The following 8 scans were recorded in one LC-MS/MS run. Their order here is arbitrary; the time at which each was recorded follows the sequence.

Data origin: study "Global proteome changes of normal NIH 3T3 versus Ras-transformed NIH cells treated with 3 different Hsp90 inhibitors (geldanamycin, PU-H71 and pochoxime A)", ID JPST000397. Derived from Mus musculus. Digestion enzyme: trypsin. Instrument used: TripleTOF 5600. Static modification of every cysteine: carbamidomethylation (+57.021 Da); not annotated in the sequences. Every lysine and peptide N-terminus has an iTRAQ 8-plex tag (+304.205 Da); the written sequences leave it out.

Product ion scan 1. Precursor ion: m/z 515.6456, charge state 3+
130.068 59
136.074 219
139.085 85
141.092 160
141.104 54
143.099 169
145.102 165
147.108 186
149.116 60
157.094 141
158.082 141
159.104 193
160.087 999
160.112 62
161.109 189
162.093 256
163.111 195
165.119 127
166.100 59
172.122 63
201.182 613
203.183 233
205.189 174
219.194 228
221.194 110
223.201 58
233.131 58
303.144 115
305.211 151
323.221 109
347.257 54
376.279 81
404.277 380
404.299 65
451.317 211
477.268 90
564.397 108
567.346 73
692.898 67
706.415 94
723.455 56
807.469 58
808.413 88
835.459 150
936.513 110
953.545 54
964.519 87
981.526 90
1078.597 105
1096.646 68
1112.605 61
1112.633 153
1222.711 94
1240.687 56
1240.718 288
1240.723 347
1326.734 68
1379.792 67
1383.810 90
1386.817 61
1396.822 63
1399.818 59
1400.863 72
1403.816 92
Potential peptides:
1. VYREELK (confidence 98%)
Interpreted peaks:
130.068 59 ?
136.074 219 imm(Y)
139.085 85 ?
141.092 160 ?
141.104 54 ?
143.099 169 ?
145.102 165 ?
147.108 186 ?
149.116 60 ?
157.094 141 ?
158.082 141 ?
159.104 193 ?
160.087 999 ?
160.112 62 ?
161.109 189 ?
162.093 256 ?
163.111 195 ?
165.119 127 ?
166.100 59 ?
172.122 63 ?
201.182 613 ?
203.183 233 ?
205.189 174 ?
219.194 228 ?
221.194 110 ?
223.201 58 ?
233.131 58 ?
303.144 115 ?
305.211 151 tag ion
323.221 109 ?
347.257 54 ?
376.279 81 ?
404.277 380 b(1)
404.299 65 ?
451.317 211 y(1)
477.268 90 ?
564.397 108 y(2)
567.346 73 b(2)
692.898 67 ?
706.415 94 b(3)-NH3
723.455 56 b(3)
807.469 58 ?
808.413 88 ?
835.459 150 b(4)-NH3
936.513 110 ?
953.545 54 ?
964.519 87 b(5)-NH3
981.526 90 b(5)
1078.597 105 ?
1096.646 68 ?
1112.605 61 ?
1112.633 153 ?
1222.711 94 ?
1240.687 56 ?
1240.718 288 ?
1240.723 347 ?
1326.734 68 ?
1379.792 67 ?
1383.810 90 ?
1386.817 61 ?
1396.822 63 ?
1399.818 59 ?
1400.863 72 ?
1403.816 92 ?
tR = 17.0 min

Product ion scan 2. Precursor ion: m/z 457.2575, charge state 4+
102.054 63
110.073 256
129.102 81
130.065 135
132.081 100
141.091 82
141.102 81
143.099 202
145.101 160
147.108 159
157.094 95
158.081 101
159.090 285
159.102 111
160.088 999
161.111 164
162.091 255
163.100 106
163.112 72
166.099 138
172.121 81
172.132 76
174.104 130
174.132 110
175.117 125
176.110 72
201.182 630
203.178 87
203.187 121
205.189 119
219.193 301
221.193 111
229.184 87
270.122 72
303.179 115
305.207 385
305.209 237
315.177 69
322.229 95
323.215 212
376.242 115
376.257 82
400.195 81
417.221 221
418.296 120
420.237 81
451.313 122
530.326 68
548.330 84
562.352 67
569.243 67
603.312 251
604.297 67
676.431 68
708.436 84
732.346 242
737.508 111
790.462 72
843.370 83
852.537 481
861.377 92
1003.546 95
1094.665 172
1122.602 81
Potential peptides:
1. KDLEEWNQR (confidence 90%)
Interpreted peaks:
102.054 63 imm(E)
110.073 256 ?
129.102 81 ?
130.065 135 ?
132.081 100 ?
141.091 82 ?
141.102 81 ?
143.099 202 ?
145.101 160 ?
147.108 159 ?
157.094 95 ?
158.081 101 ?
159.090 285 imm(W)
159.102 111 ?
160.088 999 ?
161.111 164 ?
162.091 255 ?
163.100 106 ?
163.112 72 ?
166.099 138 ?
172.121 81 ?
172.132 76 ?
174.104 130 ?
174.132 110 ?
175.117 125 y(1)
176.110 72 ?
201.182 630 ?
203.178 87 ?
203.187 121 ?
205.189 119 ?
219.193 301 ?
221.193 111 ?
229.184 87 ?
270.122 72 ?
303.179 115 y(2)
305.207 385 ?
305.209 237 ?
315.177 69 ?
322.229 95 ?
323.215 212 ?
376.242 115 ?
376.257 82 ?
400.195 81 y(3)-NH3
417.221 221 y(3)
418.296 120 ?
420.237 81 ?
451.313 122 ?
530.326 68 ?
548.330 84 ?
562.352 67 ?
569.243 67 ?
603.312 251 y(4)
604.297 67 ?
676.431 68 ?
708.436 84 ?
732.346 242 y(5)
737.508 111 b(1)
790.462 72 ?
843.370 83 y(6)-H2O
852.537 481 b(2)
861.377 92 y(6)
1003.546 95 ?
1094.665 172 b(4)
1122.602 81 ?
tR = 23.4 min

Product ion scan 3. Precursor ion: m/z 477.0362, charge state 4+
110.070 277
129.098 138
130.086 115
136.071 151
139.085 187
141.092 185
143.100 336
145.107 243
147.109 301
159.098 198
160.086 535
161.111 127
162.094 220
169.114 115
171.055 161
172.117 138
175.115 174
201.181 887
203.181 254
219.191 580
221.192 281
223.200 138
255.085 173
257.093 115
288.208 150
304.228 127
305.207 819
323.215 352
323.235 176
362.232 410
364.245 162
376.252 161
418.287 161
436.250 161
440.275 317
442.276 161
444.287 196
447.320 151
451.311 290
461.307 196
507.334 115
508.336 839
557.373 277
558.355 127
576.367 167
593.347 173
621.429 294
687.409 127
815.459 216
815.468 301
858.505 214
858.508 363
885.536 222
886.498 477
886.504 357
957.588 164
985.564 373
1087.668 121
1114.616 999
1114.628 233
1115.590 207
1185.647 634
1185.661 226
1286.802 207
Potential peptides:
1. RPEQAVEAVLGK (confidence 99%)
Interpreted peaks:
110.070 277 ?
129.098 138 ?
130.086 115 ?
136.071 151 ?
139.085 187 ?
141.092 185 ?
143.100 336 ?
145.107 243 ?
147.109 301 ?
159.098 198 ?
160.086 535 ?
161.111 127 ?
162.094 220 ?
169.114 115 ?
171.055 161 ?
172.117 138 ?
175.115 174 ?
201.181 887 ?
203.181 254 ?
219.191 580 ?
221.192 281 ?
223.200 138 ?
255.085 173 ?
257.093 115 ?
288.208 150 ?
304.228 127 ?
305.207 819 ?
323.215 352 ?
323.235 176 ?
362.232 410 ?
364.245 162 ?
376.252 161 ?
418.287 161 ?
436.250 161 ?
440.275 317 ?
442.276 161 ?
444.287 196 ?
447.320 151 ?
451.311 290 y(1)
461.307 196 b(1)
507.334 115 ?
508.336 839 y(2)
557.373 277 ?
558.355 127 ?
576.367 167 ?
593.347 173 ?
621.429 294 y(3)
687.409 127 b(3)
815.459 216 ?
815.468 301 b(4)
858.505 214 ?
858.508 363 a(5)
885.536 222 ?
886.498 477 ?
886.504 357 b(5)
957.588 164 ?
985.564 373 b(6)
1087.668 121 ?
1114.616 999 b(7)
1114.628 233 ?
1115.590 207 ?
1185.647 634 b(8)
1185.661 226 ?
1286.802 207 ?
tR = 35.1 min

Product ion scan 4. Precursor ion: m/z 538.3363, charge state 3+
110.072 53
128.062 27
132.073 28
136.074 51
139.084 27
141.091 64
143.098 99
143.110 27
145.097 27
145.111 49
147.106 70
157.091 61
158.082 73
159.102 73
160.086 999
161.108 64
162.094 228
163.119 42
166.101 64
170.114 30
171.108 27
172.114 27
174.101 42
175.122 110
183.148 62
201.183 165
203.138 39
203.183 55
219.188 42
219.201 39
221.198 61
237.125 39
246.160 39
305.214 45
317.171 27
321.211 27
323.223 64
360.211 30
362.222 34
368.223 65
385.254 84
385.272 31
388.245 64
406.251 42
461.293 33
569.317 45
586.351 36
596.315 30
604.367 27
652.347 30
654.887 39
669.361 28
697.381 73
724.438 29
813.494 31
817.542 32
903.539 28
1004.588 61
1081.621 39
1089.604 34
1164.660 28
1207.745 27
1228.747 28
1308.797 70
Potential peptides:
1. TYQVKPIR (confidence 99%)
Interpreted peaks:
110.072 53 ?
128.062 27 ?
132.073 28 ?
136.074 51 imm(Y)
139.084 27 ?
141.091 64 ?
143.098 99 ?
143.110 27 ?
145.097 27 ?
145.111 49 ?
147.106 70 ?
157.091 61 ?
158.082 73 ?
159.102 73 ?
160.086 999 ?
161.108 64 ?
162.094 228 ?
163.119 42 ?
166.101 64 ?
170.114 30 ?
171.108 27 ?
172.114 27 ?
174.101 42 ?
175.122 110 y(1)
183.148 62 ?
201.183 165 ?
203.138 39 ?
203.183 55 ?
219.188 42 ?
219.201 39 ?
221.198 61 ?
237.125 39 ?
246.160 39 ?
305.214 45 tag ion
317.171 27 ?
321.211 27 ?
323.223 64 ?
360.211 30 ?
362.222 34 ?
368.223 65 y(3)-NH3
385.254 84 y(3)
385.272 31 ?
388.245 64 ?
406.251 42 ?
461.293 33 ?
569.317 45 b(2)
586.351 36 ?
596.315 30 ?
604.367 27 y(7)^2+
652.347 30 ?
654.887 39 b(6)-NH3^2+
669.361 28 ?
697.381 73 b(3)
724.438 29 ?
813.494 31 ?
817.542 32 y(4)
903.539 28 ?
1004.588 61 ?
1081.621 39 ?
1089.604 34 ?
1164.660 28 ?
1207.745 27 y(7)
1228.747 28 b(5)
1308.797 70 b(6)-NH3
tR = 15.6 min

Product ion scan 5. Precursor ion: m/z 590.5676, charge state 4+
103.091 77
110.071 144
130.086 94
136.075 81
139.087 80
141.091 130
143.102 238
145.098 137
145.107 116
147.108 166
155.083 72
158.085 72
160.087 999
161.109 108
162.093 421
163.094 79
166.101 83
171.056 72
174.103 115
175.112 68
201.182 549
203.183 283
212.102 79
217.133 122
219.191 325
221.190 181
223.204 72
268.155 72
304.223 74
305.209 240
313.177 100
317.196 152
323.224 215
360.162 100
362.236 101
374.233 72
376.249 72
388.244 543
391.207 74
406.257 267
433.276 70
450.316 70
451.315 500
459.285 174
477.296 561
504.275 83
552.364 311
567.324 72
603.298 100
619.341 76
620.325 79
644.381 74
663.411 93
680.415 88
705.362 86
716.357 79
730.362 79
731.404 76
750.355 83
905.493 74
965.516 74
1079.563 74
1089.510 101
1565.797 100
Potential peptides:
1. TAPFDSRFPNQNQTK (confidence 99%)
Interpreted peaks:
103.091 77 ?
110.071 144 ?
130.086 94 ?
136.075 81 ?
139.087 80 ?
141.091 130 ?
143.102 238 ?
145.098 137 ?
145.107 116 ?
147.108 166 ?
155.083 72 ?
158.085 72 ?
160.087 999 ?
161.109 108 ?
162.093 421 ?
163.094 79 ?
166.101 83 ?
171.056 72 ?
174.103 115 ?
175.112 68 ?
201.182 549 ?
203.183 283 ?
212.102 79 ?
217.133 122 ?
219.191 325 ?
221.190 181 ?
223.204 72 ?
268.155 72 ?
304.223 74 ?
305.209 240 tag ion
313.177 100 ?
317.196 152 ?
323.224 215 ?
360.162 100 ?
362.236 101 ?
374.233 72 ?
376.249 72 ?
388.244 543 ?
391.207 74 SRF internal
406.257 267 b(1)
433.276 70 ?
450.316 70 ?
451.315 500 y(1)
459.285 174 b(2)-H2O
477.296 561 b(2)
504.275 83 ?
552.364 311 y(2)
567.324 72 ?
603.298 100 ?
619.341 76 ?
620.325 79 ?
644.381 74 ?
663.411 93 ?
680.415 88 y(3)
705.362 86 ?
716.357 79 ?
730.362 79 ?
731.404 76 ?
750.355 83 PFDSRF internal
905.493 74 y(5)-NH3
965.516 74 ?
1079.563 74 b(7)
1089.510 101 ?
1565.797 100 b(11)
tR = 24.1 min

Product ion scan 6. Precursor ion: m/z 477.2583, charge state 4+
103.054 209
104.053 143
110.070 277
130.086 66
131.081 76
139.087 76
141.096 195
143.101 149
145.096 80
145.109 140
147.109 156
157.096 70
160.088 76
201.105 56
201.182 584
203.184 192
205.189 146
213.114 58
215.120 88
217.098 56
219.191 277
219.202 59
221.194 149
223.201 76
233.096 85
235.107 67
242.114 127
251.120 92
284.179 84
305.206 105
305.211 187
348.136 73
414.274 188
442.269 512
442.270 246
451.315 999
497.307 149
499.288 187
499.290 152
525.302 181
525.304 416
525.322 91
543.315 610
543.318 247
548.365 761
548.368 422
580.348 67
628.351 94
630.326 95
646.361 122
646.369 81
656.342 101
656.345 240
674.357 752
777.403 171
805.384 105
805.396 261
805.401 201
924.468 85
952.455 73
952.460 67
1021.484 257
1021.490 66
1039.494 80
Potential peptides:
1. HTMMFSATFPK (confidence 99%)
Interpreted peaks:
103.054 209 ?
104.053 143 imm(M)
110.070 277 imm(H)
130.086 66 ?
131.081 76 ?
139.087 76 ?
141.096 195 ?
143.101 149 ?
145.096 80 ?
145.109 140 ?
147.109 156 ?
157.096 70 ?
160.088 76 ?
201.105 56 ?
201.182 584 ?
203.184 192 ?
205.189 146 ?
213.114 58 ?
215.120 88 ?
217.098 56 ?
219.191 277 ?
219.202 59 ?
221.194 149 ?
223.201 76 ?
233.096 85 ?
235.107 67 ?
242.114 127 ?
251.120 92 ?
284.179 84 ?
305.206 105 ?
305.211 187 tag ion
348.136 73 ?
414.274 188 a(1)
442.269 512 ?
442.270 246 b(1)
451.315 999 y(1)
497.307 149 ?
499.288 187 ?
499.290 152 ?
525.302 181 ?
525.304 416 b(2)-H2O
525.322 91 ?
543.315 610 ?
543.318 247 b(2)
548.365 761 ?
548.368 422 y(2)
580.348 67 ?
628.351 94 ?
630.326 95 ?
646.361 122 a(3)
646.369 81 ?
656.342 101 ?
656.345 240 b(3)-H2O
674.357 752 b(3)
777.403 171 a(4)
805.384 105 ?
805.396 261 ?
805.401 201 b(4)
924.468 85 a(5)
952.455 73 ?
952.460 67 b(5)
1021.484 257 ?
1021.490 66 b(6)-H2O
1039.494 80 b(6)
tR = 33.2 min

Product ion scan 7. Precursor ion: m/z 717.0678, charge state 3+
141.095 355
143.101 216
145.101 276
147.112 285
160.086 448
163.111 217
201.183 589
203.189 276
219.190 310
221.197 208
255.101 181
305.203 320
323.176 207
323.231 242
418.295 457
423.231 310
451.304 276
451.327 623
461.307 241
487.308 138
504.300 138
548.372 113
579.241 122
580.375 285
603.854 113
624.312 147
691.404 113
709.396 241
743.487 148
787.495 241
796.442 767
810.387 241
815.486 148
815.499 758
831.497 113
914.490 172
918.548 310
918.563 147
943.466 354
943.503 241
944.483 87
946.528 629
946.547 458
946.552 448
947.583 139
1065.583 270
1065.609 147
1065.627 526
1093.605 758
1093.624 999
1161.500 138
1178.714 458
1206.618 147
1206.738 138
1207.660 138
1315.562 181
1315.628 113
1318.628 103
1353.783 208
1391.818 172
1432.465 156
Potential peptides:
1. RPVSAMFIFSEEK (confidence 99%)
Interpreted peaks:
141.095 355 ?
143.101 216 ?
145.101 276 ?
147.112 285 ?
160.086 448 ?
163.111 217 ?
201.183 589 ?
203.189 276 ?
219.190 310 ?
221.197 208 ?
255.101 181 ?
305.203 320 ?
323.176 207 ?
323.231 242 ?
418.295 457 ?
423.231 310 ?
451.304 276 ?
451.327 623 y(1)
461.307 241 b(1)
487.308 138 ?
504.300 138 ?
548.372 113 ?
579.241 122 ?
580.375 285 ?
603.854 113 b(8)^2+
624.312 147 ?
691.404 113 y(3)-H2O
709.396 241 y(3)
743.487 148 ?
787.495 241 ?
796.442 767 y(4)
810.387 241 ?
815.486 148 ?
815.499 758 b(5)
831.497 113 ?
914.490 172 ?
918.548 310 a(6)
918.563 147 ?
943.466 354 ?
943.503 241 y(5)
944.483 87 ?
946.528 629 ?
946.547 458 b(6)
946.552 448 ?
947.583 139 ?
1065.583 270 ?
1065.609 147 ?
1065.627 526 ?
1093.605 758 b(7)
1093.624 999 ?
1161.500 138 ?
1178.714 458 ?
1206.618 147 ?
1206.738 138 ?
1207.660 138 ?
1315.562 181 ?
1315.628 113 ?
1318.628 103 ?
1353.783 208 b(9)
1391.818 172 ?
1432.465 156 ?
tR = 38.9 min

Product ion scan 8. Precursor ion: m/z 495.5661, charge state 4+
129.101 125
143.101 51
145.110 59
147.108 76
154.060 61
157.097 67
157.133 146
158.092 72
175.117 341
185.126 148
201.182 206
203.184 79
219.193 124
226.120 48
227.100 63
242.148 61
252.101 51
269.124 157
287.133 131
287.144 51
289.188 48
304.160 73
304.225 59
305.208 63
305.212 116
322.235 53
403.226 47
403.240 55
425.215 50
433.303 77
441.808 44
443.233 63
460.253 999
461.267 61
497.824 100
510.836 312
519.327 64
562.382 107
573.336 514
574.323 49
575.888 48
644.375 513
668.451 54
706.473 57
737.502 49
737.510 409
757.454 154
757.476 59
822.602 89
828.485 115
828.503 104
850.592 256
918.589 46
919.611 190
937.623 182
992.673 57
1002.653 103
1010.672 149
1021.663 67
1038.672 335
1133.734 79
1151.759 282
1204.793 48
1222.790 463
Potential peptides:
1. KLSTIALALGVER (confidence 99%)
Interpreted peaks:
129.101 125 GV-CO internal
143.101 51 ?
145.110 59 ?
147.108 76 ?
154.060 61 ?
157.097 67 GV internal
157.133 146 IA-CO internal
158.092 72 y(1)-NH3
175.117 341 y(1)
185.126 148 IA internal
201.182 206 ?
203.184 79 ?
219.193 124 ?
226.120 48 ?
227.100 63 ?
242.148 61 ALG internal
252.101 51 ?
269.124 157 ?
287.133 131 y(2)-NH3
287.144 51 ?
289.188 48 ?
304.160 73 y(2)
304.225 59 ?
305.208 63 ?
305.212 116 tag ion
322.235 53 ?
403.226 47 y(3)
403.240 55 ?
425.215 50 ?
433.303 77 ?
441.808 44 ?
443.233 63 y(4)-NH3
460.253 999 y(4)
461.267 61 ?
497.824 100 ?
510.836 312 b(4)-H2O^2+
519.327 64 ?
562.382 107 ?
573.336 514 y(5)
574.323 49 ?
575.888 48 ?
644.375 513 y(6)
668.451 54 b(7)^2+
706.473 57 ?
737.502 49 ?
737.510 409 b(1)
757.454 154 y(7)
757.476 59 ?
822.602 89 a(2)
828.485 115 y(8)
828.503 104 ?
850.592 256 b(2)
918.589 46 ?
919.611 190 b(3)-H2O
937.623 182 b(3)
992.673 57 ?
1002.653 103 ?
1010.672 149 a(4)
1021.663 67 b(4)-NH3
1038.672 335 b(4)
1133.734 79 b(5)-H2O
1151.759 282 b(5)
1204.793 48 b(6)-H2O
1222.790 463 b(6)
tR = 44.6 min